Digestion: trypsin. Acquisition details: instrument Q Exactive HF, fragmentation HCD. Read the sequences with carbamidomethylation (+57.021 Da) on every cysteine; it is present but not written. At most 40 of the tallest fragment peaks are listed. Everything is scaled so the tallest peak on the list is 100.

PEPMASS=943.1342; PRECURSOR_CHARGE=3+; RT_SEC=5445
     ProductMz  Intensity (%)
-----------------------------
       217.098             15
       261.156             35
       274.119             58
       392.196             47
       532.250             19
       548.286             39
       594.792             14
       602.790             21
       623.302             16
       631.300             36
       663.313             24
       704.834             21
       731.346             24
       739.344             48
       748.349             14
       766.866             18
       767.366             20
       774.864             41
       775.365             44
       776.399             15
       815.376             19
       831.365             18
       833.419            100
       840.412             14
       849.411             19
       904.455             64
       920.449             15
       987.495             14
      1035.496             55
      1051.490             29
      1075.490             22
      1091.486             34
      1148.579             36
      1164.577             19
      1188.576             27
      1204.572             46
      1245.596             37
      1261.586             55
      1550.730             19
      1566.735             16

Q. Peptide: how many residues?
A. Its length is 26 residues.

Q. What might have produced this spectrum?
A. FPDPLM(+15.99)NPYLGFSALLMAGLDGVMNK - 0.98

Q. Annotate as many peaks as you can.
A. {"833.419": "y8", "904.455": "y9", "1261.586": "b11", "1035.496": "y10", "392.196": "y3", "1204.572": "b10", "548.286": "y5", "1148.579": "y11", "261.156": "y2", "1091.486": "b9", "663.313": "y6", "831.365": "b7", "1566.735": "b14", "776.399": "y7"}

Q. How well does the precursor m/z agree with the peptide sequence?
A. Calc. m/z 943.1338, error +0.5 ppm.

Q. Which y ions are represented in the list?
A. y2, y3, y5, y6, y7, y8, y9, y10 and y11.